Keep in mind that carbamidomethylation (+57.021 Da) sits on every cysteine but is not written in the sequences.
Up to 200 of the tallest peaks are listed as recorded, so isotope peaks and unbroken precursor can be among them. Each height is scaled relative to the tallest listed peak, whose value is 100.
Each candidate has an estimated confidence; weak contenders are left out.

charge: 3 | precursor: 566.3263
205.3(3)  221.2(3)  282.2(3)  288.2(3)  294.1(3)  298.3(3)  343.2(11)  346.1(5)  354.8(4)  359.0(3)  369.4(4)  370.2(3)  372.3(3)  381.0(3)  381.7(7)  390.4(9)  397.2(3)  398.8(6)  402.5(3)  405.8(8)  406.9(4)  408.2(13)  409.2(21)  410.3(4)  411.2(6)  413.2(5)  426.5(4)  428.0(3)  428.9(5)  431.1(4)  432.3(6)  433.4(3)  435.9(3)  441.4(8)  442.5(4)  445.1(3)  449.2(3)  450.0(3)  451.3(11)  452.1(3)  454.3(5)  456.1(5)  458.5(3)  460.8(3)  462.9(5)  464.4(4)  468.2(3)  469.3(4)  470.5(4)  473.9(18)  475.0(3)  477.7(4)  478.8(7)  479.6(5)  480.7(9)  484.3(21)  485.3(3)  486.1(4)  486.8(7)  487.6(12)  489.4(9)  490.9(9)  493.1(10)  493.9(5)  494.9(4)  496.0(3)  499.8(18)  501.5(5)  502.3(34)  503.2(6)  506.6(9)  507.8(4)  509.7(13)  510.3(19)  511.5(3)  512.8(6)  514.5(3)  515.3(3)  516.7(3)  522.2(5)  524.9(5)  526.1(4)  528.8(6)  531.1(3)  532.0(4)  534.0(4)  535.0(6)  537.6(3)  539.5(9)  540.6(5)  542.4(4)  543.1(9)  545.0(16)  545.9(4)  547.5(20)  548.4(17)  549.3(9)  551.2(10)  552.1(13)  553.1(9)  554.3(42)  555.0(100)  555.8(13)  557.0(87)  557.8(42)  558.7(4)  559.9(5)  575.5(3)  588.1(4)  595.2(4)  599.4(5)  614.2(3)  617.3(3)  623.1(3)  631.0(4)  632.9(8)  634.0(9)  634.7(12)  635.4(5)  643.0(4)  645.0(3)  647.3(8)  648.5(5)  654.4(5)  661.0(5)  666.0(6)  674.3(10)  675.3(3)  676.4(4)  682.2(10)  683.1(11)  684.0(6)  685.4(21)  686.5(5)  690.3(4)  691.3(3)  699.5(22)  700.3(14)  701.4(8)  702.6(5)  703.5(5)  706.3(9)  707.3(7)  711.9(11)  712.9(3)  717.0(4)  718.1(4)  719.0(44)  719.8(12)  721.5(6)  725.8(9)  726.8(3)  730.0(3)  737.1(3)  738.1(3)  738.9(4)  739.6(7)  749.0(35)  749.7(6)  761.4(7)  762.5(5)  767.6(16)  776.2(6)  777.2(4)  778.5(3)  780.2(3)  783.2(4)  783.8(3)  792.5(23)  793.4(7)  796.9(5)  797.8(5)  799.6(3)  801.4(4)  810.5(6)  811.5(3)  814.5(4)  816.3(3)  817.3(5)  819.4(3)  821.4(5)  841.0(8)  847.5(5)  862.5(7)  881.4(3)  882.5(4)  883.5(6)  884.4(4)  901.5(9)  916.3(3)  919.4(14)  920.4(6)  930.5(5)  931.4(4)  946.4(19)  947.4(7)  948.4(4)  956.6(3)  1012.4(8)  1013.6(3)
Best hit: YGIVHELAEPVTLKK, very strong
Calculated mass: 1695.9560 Da; Explained intensity: 15%; Bond coverage: 8 of 14; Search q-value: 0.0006; Protein match: Calnexin (KP509_17G045700, A0A8T2SXH7); Location: 71-85; Taxon: Ceratopteris richardii; Neutral mass: 1695.957 Da; Order not shown by the fragments: Y1-G2, I3-V4, H5-E6, L7-A8, T12-L13
Marked peaks: 489.4 (y4) | 685.4 (y6) | 343.2 (y6²⁺) | 814.5 (y7) | 408.2 (y7²⁺) | 499.8 (y9²⁺) | 632.9 (y11²⁺) | 221.2 (b2) | 699.5 (b6) | 883.5 (b8) | 1012.4 (b9) | 555.0 (b10²⁺) | 711.9 (b13²⁺) | 686.5 (y6 isotope) | 884.4 (b8 isotope) | 1013.6 (b9 isotope)

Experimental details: The sample was prepared from Ceratopteris richardii. Conditions of this sample: run type: fraction series; material: frond extract; extract: native extract, size exclusion chromatography. Proteolytic enzyme: trypsin. Measured on Orbitrap Fusion. Fragment tolerance: 0.5 m/z.